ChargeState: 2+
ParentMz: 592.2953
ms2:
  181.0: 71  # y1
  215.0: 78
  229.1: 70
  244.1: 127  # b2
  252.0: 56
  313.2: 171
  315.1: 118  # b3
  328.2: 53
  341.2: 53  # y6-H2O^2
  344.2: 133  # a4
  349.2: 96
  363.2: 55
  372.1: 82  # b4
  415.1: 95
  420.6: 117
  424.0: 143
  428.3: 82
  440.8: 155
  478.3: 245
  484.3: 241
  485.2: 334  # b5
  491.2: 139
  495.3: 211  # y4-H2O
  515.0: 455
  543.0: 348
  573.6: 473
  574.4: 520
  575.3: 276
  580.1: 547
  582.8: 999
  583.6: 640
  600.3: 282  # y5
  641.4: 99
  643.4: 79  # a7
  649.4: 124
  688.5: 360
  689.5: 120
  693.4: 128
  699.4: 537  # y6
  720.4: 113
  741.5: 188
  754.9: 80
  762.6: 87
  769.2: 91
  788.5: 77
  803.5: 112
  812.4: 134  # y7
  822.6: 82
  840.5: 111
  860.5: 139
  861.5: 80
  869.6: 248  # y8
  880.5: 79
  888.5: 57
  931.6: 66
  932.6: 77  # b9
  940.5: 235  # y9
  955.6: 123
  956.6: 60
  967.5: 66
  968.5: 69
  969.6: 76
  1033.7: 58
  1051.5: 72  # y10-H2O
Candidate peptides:
1. NEAGIVSC[+57.0215]TAR[+6.0201] (confidence 99%)
Calculated monoisotopic mass: 1182.5759 Da; Precursor mass error: +0.2 ppm; Bond coverage: 7 of 10; Order taken from the database: N1-E2, S7-T9

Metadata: Sample species: Homo sapiens. The sample: strain: Flp-In T-REx 293; material: cells; time: 3 h induction. Proteolytic enzyme: trypsin. Measurements were performed with LTQ Orbitrap Elite as the instrument. MS2 resolution: low (0.5 m/z tolerance).